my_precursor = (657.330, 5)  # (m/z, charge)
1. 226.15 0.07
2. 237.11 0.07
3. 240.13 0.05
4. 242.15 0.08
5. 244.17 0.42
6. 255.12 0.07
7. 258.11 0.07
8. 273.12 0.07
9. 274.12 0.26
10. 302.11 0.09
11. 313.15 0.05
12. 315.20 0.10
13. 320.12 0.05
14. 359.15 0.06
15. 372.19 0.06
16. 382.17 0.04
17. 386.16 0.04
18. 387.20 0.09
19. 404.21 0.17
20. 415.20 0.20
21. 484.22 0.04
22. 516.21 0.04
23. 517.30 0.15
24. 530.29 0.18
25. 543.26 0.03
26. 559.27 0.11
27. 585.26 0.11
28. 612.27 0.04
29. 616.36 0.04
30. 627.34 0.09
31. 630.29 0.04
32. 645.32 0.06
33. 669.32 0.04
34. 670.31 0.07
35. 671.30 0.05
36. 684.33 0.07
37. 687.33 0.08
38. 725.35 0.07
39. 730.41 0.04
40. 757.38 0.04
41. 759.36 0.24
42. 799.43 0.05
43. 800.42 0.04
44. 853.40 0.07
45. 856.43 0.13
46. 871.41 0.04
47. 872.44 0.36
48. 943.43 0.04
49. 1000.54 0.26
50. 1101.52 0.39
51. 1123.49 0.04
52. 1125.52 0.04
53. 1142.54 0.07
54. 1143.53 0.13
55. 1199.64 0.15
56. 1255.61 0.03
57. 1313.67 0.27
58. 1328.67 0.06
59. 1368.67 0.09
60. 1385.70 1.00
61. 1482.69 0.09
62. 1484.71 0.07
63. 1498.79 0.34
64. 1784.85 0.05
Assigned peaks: y(2) +PK (244.17), y(3) +A (315.20), y(5) +SQ (530.29), y(6) +D (645.32), y(7) +N (759.36), y(8) +L (872.44), y(9) +K (1000.54), y(11) +AQ (1199.64), y(12) +E (1328.67), y(13) +G (1385.70), y(14) +L (1498.79), y(15)^2 +V (799.43), b(3) +N[Ammonia-loss]GF (302.11), b(4) +I (415.20), b(5) +Q (543.26), b(6) +S (630.29), b(10) (1101.52), b(17) (1784.85), b(28)^2 (1484.71), y(2)-H2O (226.15), y(13)-NH3 (1368.67), b(14)-H2O (1482.69), a(3) (274.12), a(4) (387.20), int(IQ) (242.15), int(GEA) (258.11), int(SAN) (273.12), int(PSQ) (313.15), int(KDD) (359.15), int(SANV) (372.19), int(GEAQ) (386.16), int(PSQSAN) (585.26)
Putative peptide: N[Ammonia-loss]GFIQSLKDDPSQSANVLGEAQKLNDSQAPK (65%)
Observed mass: 3281.614 Da

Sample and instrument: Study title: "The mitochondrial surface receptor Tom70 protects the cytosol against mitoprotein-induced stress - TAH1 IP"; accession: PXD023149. Biological source: Saccharomyces cerevisiae. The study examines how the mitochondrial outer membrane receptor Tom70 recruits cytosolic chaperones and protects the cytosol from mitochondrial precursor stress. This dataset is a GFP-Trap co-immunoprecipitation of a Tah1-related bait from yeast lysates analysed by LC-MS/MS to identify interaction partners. Recorded for this sample: material: cell lysate; extract: GFP-Trap immunoprecipitate. enzyme=trypsin. The measurements were made on Q Exactive HF. Charge deconvolution was applied to those fragments whose charge was readable.